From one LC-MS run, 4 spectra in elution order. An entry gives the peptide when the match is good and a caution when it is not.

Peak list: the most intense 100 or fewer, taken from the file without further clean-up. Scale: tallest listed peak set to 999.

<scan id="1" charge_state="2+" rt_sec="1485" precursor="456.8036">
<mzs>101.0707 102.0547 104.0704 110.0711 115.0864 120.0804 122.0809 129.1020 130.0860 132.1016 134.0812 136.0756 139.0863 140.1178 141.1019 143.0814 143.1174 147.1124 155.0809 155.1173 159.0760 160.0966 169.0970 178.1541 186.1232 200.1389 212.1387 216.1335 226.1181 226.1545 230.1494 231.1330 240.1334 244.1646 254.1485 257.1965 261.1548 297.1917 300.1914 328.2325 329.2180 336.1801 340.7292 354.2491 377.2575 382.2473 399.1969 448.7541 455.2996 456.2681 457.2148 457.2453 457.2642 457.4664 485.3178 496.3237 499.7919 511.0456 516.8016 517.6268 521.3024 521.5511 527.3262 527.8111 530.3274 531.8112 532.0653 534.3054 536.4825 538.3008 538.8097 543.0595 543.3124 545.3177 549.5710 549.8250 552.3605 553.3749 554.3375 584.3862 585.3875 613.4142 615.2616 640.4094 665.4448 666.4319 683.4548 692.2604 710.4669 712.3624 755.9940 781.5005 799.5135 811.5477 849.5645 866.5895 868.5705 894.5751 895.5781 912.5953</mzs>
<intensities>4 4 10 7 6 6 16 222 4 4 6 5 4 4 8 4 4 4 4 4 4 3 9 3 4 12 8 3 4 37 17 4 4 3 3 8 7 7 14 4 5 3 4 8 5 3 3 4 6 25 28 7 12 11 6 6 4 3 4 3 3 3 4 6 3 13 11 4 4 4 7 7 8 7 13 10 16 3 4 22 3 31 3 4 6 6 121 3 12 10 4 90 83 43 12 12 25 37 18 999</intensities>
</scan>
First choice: TKVRKPAL
Match confidence: 98%
Modifications: none
Formula: C41H77N13O10
Share of listed intensity explained: 60%
Organism: Bos taurus
Observed mass: 911.593 Da
Explained peaks: 132.1016 (y1) | 300.1914 (y3) | 584.3862 (y5) | 683.4548 (y6) | 811.5477 (y7) | 230.1494 (b2) | 329.2180 (b3) | 485.3178 (b4) | 613.4142 (b5) | 710.4669 (b6) | 781.5005 (b7) | 666.4319 (y6-NH3) | 212.1387 (b2-H2O) | 382.2473 (b7-H2O^2) | 912.5953 (p) | 585.3875 (y5 iso1)

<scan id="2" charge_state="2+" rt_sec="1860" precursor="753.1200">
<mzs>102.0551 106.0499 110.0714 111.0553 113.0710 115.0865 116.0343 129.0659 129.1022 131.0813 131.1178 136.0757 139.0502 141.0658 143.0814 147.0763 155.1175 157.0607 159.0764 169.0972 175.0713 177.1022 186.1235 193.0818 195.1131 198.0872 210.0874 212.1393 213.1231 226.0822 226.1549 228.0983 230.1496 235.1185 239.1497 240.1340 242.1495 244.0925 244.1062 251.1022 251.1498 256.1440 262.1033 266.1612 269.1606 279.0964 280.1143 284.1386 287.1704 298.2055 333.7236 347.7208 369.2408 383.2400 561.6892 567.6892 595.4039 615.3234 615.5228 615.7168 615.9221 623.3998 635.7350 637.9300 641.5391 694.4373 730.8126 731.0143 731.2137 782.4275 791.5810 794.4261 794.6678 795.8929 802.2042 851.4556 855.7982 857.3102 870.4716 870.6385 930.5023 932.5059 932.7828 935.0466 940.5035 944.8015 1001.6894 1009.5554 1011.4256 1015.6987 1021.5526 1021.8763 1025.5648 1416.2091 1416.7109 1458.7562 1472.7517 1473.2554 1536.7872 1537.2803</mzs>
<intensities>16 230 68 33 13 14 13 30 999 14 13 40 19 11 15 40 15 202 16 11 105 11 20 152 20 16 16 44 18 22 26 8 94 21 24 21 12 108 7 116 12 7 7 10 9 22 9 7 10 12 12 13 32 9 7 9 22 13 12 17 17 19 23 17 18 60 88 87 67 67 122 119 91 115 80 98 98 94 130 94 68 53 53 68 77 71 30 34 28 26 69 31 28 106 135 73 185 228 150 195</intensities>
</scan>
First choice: not identified
Observed mass: 1504.225 Da

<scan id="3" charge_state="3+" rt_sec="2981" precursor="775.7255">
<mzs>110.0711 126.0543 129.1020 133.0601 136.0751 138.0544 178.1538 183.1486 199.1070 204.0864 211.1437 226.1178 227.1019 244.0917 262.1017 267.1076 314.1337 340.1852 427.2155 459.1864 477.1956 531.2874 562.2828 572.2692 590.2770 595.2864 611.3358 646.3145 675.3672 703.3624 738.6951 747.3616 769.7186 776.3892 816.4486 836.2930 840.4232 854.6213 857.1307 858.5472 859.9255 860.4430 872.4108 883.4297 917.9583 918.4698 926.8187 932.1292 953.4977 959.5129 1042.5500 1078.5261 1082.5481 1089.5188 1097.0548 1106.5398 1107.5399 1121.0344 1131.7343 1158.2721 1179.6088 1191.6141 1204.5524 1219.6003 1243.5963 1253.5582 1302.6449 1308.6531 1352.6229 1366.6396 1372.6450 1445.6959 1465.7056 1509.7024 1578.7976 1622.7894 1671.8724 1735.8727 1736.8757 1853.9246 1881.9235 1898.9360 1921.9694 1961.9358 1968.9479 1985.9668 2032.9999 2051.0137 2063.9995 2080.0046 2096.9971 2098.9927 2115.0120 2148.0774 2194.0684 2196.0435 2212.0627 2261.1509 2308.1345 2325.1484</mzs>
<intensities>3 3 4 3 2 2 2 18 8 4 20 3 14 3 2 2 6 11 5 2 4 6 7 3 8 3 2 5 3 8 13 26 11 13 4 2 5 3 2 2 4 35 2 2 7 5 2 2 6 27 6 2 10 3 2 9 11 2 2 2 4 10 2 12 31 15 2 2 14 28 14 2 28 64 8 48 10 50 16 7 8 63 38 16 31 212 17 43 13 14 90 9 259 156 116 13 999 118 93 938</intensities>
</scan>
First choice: none found
Observed mass: 2324.155 Da
A peptide near this m/z would explain some peaks: LPQSYLIHEHM(+15.99)VITDRIEN (3+, m/z 775.40): 133.0601 (y1) | 211.1437 (b2) | 262.1017 (y2) | 531.2874 (y4) | 646.3145 (y5) | 747.3616 (y6) | 860.4430 (y7) | 959.5129 (y8) | 1372.6450 (y11) | 1509.7024 (y12) | 1622.7894 (y13) | 1735.8727 (y14) | 1898.9360 (y15) | 1985.9668 (y16)

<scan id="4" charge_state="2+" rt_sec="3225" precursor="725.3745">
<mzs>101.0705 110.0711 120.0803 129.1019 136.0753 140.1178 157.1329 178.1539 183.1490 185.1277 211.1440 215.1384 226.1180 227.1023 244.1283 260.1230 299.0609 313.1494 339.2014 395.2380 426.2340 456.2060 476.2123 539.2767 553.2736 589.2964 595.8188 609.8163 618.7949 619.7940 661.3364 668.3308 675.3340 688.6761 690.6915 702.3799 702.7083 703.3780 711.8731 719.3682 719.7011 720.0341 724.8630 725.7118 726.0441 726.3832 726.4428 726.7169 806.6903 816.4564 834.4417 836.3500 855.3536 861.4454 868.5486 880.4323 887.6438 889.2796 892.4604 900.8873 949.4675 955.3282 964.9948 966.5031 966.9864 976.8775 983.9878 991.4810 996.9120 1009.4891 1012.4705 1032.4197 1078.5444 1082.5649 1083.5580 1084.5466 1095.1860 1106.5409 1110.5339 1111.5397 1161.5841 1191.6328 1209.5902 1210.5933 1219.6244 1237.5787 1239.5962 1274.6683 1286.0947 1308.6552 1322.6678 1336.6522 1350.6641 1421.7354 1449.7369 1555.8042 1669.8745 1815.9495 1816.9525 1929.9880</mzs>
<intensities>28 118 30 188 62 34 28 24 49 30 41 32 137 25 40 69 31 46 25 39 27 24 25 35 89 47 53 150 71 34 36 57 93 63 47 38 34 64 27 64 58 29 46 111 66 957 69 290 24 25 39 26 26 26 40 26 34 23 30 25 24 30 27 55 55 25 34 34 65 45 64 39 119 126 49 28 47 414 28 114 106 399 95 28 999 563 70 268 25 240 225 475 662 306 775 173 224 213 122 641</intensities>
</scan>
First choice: unknown
Observed mass: 1448.734 Da

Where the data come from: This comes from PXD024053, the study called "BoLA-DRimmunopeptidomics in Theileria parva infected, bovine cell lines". Species sampled: Bos taurus. Proteolytic digestion was not part of the sample preparation.